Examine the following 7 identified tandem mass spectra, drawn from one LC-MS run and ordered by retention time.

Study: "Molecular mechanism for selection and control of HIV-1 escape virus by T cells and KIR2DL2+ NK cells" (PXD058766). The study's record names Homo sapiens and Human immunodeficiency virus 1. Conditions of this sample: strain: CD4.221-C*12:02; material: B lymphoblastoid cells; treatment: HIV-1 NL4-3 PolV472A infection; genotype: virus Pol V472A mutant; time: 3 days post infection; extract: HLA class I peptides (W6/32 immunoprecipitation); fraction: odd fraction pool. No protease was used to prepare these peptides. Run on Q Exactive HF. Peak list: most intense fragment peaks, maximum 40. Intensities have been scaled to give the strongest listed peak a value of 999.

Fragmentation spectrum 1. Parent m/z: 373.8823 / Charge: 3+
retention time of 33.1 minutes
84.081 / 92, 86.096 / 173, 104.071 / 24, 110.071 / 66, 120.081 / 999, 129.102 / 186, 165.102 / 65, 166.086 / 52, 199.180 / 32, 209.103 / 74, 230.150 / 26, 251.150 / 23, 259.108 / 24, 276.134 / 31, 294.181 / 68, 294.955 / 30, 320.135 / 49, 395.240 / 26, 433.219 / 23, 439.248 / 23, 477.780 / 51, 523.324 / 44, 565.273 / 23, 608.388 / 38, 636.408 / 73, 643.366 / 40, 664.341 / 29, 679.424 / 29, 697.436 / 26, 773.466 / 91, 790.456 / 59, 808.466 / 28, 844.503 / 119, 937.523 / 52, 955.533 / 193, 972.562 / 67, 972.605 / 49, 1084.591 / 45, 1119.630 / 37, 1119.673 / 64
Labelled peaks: y1 (166.086) | y2 (294.181) | y4 (523.324) | y5 (636.408) | y6 (773.466) | y7 (844.503) | y8 (972.562) | b2 (276.134) | b8++ (477.780) | y8-NH3 (955.533) | b2-NH3 (259.108) | b8-NH3 (937.523) | precursor (1119.630) | internal AH (209.103) | internal TK (230.150) | internal HL (251.150) | imm. K-NH3 (84.081) | imm. L/I (86.096) | imm. H (110.071) | imm. F (120.081)
Potential peptides: {"FQAHLTKKF": 0.99}
Precursor mass error: +1.3 ppm
Protein match: Protein AAR2 homolog (AAR2, Q9Y312)
Order not shown by the fragments: T6-K7

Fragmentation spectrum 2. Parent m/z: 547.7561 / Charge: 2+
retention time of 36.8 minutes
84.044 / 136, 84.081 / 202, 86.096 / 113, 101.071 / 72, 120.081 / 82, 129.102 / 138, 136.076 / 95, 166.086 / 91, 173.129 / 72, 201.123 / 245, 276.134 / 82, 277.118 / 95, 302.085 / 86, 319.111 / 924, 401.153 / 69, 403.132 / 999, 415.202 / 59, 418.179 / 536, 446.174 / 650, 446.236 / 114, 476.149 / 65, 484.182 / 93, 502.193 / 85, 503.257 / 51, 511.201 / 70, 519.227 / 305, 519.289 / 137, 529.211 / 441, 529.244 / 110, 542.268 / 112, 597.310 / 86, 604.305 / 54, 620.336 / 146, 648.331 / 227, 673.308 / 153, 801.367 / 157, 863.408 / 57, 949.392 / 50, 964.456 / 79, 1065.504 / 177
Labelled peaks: y1 (166.086) | b5 (542.268) | b6 (673.308) | b7 (801.367) | y2-H2O (276.134) | y2-NH3 (277.118) | imm. Q-NH3 (84.044) | imm. Q (101.071) | imm. F (120.081)
Potential peptides: {"AARQDMQQF": 0.90}
Precursor mass error: +0.2 ppm
Protein match: Glypican-5 (GPC5, P78333)
Order not shown by the fragments: A1-D5

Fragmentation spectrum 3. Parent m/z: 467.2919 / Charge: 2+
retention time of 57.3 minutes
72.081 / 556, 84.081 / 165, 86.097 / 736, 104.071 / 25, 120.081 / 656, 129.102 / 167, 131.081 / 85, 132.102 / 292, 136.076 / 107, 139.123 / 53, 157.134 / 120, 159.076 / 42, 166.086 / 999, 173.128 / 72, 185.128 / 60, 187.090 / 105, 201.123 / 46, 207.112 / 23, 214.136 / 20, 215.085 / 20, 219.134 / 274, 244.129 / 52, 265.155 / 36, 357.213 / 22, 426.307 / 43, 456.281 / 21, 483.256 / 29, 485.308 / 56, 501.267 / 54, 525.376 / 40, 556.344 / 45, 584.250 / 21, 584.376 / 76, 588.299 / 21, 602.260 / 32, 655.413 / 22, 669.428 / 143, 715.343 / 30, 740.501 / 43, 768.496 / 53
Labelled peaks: y1 (166.086) | y2 (265.155) | b2 (185.128) | b4 (426.307) | b5 (525.376) | b7 (669.428) | b8 (768.496) | a2 (157.134) | a8 (740.501) | internal VSG (244.129) | internal LVSG (357.213) | imm. V (72.081) | imm. K-NH3 (84.081) | imm. L/I (86.097) | imm. F (120.081)
Potential peptides: {"LAKLVSGVF": 0.98}
Precursor mass error: -0.3 ppm
Protein match: DNA polymerase iota (POLI, Q9UNA4)
Order not shown by the fragments: L1-A2, K3-L4, S6-G7

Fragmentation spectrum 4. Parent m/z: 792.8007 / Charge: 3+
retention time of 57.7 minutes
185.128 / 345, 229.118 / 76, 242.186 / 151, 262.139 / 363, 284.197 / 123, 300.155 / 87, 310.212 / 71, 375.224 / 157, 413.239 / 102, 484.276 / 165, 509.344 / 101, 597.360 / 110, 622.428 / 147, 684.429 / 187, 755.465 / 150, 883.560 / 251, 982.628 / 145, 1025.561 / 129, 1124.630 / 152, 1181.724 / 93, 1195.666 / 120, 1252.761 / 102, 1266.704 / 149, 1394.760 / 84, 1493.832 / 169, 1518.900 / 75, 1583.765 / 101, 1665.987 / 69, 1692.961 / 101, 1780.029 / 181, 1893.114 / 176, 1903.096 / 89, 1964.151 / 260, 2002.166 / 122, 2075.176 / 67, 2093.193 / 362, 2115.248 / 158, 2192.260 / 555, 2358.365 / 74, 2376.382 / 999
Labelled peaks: y2 (262.139) | y3 (375.224) | y6 (684.429) | y7 (755.465) | y8 (883.560) | y9 (982.628) | y11 (1181.724) | y12 (1252.761) | y16 (1665.987) | y17 (1780.029) | y18 (1893.114) | y19 (1964.151) | y20 (2093.193) | y21 (2192.260) | b2 (185.128) | b3 (284.197) | b4 (413.239) | b5 (484.276) | b6 (597.360) | b10 (1025.561) | b11 (1124.630) | b12 (1195.666) | b13 (1266.704) | b14 (1394.760) | b15 (1493.832) | b17 (1692.961) | b19 (1903.096) | b20 (2002.166) | b21 (2115.248) | y20-H2O (2075.176) | precursor (2376.382) | internal VE (229.118) | internal LK (242.186) | internal VEA (300.155) | internal PLV (310.212)
Potential peptides: {"AIVEALNGKEVAAQVKAPLVLKD": 0.99}
Precursor mass error: +0.6 ppm
Protein match: Parkinson disease protein 7 (PARK7, Q99497)
Order not shown by the fragments: A1-I2, G8-E10, P18-L19, K22-D23

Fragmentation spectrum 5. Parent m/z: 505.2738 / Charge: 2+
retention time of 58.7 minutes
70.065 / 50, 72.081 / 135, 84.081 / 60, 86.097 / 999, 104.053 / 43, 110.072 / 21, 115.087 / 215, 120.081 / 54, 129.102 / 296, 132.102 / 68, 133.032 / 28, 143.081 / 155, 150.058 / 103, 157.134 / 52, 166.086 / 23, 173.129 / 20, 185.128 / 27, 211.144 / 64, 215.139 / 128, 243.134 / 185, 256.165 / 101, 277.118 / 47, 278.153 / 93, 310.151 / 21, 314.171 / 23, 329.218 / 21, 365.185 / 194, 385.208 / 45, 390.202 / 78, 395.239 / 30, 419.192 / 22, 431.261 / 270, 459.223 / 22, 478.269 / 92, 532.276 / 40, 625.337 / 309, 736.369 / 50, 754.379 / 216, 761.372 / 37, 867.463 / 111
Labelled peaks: y1 (150.058) | y2 (278.153) | y3 (365.185) | y4 (478.269) | y5 (625.337) | y6 (754.379) | y7 (867.463) | b2 (143.081) | b3 (256.165) | b4 (385.208) | b5 (532.276) | y6-H2O (736.369) | a2 (115.087) | internal AI-CO (157.134) | internal AI (185.128) | internal IE-CO (215.139) | internal IE (243.134) | internal EF (277.118) | internal AIE (314.171) | internal ISK (329.218) | internal IEF (390.202) | imm. K-NH3 (84.081) | imm. L/I (86.097) | imm. M (104.053) | imm. F (120.081)
Potential peptides: {"AAIEFISKM": 0.99}
Precursor mass error: +1.6 ppm
Protein match: Serine/threonine-protein kinase LATS1 (LATS1, O95835)
Order not shown by the fragments: none

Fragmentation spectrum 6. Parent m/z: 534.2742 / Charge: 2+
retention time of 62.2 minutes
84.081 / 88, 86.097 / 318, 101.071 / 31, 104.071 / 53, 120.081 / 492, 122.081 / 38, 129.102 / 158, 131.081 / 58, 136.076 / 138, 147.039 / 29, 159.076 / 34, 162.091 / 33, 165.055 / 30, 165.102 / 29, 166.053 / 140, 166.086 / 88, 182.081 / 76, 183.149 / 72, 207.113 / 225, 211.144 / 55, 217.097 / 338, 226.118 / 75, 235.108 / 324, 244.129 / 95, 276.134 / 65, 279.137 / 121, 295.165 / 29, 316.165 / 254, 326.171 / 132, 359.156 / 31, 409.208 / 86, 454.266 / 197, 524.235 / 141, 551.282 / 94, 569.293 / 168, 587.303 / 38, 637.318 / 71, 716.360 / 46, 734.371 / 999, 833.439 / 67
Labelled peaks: y1 (166.086) | y3 (409.208) | y4 (524.235) | y5 (637.318) | y6 (734.371) | y7 (833.439) | b2 (235.108) | y6-H2O (716.360) | b2-H2O (217.097) | b3-H2O (316.165) | a2 (207.113) | internal PL-CO (183.149) | internal PL (211.144) | internal DK (244.129) | internal PLD (326.171) | internal DKD (359.156) | internal PLDK (454.266) | internal PLDKD (569.293) | imm. K-NH3 (84.081) | imm. L/I (86.097) | imm. F (120.081)
Potential peptides: {"FSVPLDKDF": 0.99}
Precursor mass error: +0.3 ppm
Order not shown by the fragments: F1-S2, K7-D8

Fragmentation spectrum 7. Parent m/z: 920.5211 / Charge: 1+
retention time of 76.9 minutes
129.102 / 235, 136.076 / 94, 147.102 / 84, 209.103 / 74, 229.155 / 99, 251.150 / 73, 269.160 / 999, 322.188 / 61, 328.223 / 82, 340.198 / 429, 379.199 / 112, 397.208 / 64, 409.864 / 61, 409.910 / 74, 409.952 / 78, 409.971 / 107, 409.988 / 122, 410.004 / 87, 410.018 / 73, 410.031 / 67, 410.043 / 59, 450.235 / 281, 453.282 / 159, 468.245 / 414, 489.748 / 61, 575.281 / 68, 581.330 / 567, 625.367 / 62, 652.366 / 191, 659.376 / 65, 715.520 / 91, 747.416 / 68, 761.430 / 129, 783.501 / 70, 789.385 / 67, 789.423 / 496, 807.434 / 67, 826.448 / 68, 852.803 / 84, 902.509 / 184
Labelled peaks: y2 (269.160) | y3 (340.198) | y4 (453.282) | y6 (625.367) | b4 (397.208) | b5 (468.245) | b6 (581.330) | b7 (652.366) | b8 (789.423) | y2-H2O (251.150) | y3-H2O (322.188) | b4-H2O (379.199) | b5-H2O (450.235) | a8 (761.430) | precursor-H2O (902.509) | internal AH (209.103)
Potential peptides: {"[Gln->pyro-Glu]-QAITALAHL": 0.99}
Precursor mass error: +1.2 ppm
Protein match: GTP-binding protein 4 (GTPBP4, Q9BZE4)
Order not shown by the fragments: Q1-I3